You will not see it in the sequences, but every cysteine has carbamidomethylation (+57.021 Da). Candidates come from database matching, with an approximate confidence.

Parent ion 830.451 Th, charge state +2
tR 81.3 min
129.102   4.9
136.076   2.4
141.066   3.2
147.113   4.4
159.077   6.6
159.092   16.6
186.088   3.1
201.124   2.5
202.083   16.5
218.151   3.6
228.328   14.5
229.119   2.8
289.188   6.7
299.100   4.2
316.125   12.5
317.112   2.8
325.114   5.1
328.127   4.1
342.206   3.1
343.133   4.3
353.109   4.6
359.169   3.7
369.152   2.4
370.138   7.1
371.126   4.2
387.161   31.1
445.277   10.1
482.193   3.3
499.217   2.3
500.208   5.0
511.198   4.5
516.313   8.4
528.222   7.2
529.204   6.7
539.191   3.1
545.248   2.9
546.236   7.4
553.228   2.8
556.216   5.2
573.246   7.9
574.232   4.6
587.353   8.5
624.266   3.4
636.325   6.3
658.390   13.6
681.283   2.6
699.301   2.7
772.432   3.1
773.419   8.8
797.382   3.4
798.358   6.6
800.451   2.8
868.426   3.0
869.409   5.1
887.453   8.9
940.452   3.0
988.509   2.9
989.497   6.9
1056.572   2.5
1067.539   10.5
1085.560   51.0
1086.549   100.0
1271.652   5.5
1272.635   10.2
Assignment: DIIYVANAPVSELQK
Confidence: 90%
Formula: C75H122N18O24 | Intensity explained: 7% | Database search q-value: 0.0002 | Neutral mass: 1658.887 Da
Matched peaks: b12+ = 1272.635 | y1-H2O+ = 129.102 | y1+ = 147.113 | b3+ = 342.206 | b2+ = 229.119 | y7+ = 800.451 | a2+ = 201.124 | b10+ = 1056.572 | Y immonium = 136.076

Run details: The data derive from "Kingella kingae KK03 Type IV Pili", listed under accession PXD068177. The sample was prepared from Kingella kingae PYKK081. Experimental condition: strain: KK03; genotype: wild type; material: purified type IV pili; medium: chocolate agar. Cleaved with trypsin. Run on Orbitrap Exploris 480.